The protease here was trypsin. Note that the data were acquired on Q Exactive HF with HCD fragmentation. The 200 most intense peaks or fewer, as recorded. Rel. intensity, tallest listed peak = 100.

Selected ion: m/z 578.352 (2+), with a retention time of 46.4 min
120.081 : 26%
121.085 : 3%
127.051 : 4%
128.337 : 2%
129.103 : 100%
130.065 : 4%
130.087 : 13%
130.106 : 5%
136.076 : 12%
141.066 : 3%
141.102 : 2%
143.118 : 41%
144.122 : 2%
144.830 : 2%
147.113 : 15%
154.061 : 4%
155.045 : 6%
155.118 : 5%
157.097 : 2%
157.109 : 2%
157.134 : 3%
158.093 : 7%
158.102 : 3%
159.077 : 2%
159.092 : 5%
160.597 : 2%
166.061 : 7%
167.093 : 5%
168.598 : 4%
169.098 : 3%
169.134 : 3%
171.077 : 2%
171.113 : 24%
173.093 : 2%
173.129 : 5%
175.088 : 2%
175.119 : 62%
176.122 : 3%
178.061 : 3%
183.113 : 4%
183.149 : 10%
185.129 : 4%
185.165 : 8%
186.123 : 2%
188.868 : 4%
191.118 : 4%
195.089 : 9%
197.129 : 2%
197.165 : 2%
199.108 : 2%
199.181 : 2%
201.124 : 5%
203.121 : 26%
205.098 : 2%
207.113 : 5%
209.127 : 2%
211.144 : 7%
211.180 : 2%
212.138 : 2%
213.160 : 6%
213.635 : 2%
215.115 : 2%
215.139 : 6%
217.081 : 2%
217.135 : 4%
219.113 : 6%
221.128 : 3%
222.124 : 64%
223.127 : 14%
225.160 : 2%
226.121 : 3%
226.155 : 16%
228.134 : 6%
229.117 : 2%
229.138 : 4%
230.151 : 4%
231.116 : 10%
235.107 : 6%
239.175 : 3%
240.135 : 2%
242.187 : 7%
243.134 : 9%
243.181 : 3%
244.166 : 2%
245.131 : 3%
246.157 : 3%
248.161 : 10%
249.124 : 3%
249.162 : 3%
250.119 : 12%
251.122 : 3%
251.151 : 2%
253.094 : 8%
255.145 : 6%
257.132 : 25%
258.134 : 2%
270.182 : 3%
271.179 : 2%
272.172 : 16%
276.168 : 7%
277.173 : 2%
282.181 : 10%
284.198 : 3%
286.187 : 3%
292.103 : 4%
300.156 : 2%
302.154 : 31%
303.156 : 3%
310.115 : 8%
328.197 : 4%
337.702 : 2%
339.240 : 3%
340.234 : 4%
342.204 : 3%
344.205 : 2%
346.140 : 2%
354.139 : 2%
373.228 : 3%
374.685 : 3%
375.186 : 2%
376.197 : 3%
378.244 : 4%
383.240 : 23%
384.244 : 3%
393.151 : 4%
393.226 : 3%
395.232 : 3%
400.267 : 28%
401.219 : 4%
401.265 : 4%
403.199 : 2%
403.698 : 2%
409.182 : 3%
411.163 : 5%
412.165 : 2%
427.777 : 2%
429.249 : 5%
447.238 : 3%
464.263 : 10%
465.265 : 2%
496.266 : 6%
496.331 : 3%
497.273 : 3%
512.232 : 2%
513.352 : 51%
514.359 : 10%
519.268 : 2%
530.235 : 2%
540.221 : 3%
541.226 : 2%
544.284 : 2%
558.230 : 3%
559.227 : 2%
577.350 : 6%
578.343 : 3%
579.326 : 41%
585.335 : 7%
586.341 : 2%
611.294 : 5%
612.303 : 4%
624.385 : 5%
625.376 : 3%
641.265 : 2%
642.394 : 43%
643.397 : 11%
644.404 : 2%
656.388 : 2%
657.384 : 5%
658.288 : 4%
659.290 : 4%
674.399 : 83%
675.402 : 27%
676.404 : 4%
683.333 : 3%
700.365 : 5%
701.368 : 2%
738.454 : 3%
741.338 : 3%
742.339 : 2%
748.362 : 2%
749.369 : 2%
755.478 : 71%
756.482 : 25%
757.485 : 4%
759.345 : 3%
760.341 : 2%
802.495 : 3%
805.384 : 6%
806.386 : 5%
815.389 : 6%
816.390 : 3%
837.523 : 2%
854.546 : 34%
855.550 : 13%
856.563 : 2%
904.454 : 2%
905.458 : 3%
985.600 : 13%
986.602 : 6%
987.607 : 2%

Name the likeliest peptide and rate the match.
GLMVLELPKR
Estimated confidence: almost certain

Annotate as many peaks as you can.
y_6: 755.478
y_1: 175.119
y_4: 513.352
y_5: 642.394
a_2: 143.118
y_7: 854.546
b_3: 302.154
y_3: 400.267
y_6 M+1: 756.482
b_2: 171.113
y_3-NH3: 383.240
y_7 M+1: 855.550
y_5 M+1: 643.397
y_4 M+1: 514.359
y_1-NH3: 158.093
y_5-H2O: 624.385
y_6 M+2: 757.485
y_6++: 378.244
b_4: 401.219
y_3-NH3 M+1: 384.244
b_3 M+1: 303.156
a_4: 373.228
y_6-NH3: 738.454
int. VLE: 342.204
y_1 M+1: 176.122
y_2-NH3: 286.187
int. LPK: 339.240
y_1-H2O: 157.109
y_7++: 427.777
a_2 M+1: 144.122
y_5 M+2: 644.404
y_7-NH3: 837.523